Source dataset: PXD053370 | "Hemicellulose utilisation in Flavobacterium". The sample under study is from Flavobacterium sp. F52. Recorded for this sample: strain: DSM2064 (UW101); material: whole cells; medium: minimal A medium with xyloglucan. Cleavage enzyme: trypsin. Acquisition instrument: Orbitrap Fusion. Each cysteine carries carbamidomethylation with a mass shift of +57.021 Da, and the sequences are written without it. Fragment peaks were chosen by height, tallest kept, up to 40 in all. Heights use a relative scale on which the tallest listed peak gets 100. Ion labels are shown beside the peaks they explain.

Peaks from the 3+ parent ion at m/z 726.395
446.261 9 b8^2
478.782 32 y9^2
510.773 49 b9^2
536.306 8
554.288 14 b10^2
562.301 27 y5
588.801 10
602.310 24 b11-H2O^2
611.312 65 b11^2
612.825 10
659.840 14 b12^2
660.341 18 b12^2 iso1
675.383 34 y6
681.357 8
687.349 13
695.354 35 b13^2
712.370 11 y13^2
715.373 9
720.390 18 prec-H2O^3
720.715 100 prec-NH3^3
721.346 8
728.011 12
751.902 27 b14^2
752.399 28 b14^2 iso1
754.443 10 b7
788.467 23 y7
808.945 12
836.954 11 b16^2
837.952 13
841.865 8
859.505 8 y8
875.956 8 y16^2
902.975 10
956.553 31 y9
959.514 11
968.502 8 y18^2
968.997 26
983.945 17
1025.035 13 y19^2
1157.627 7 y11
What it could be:
1) KIGQVVEHESNPAILGMINK | about even, 50%
2) KLGQVVEHESNPAILGMINK | about even, 50%
Precursor neutral mass: 2176.163 Da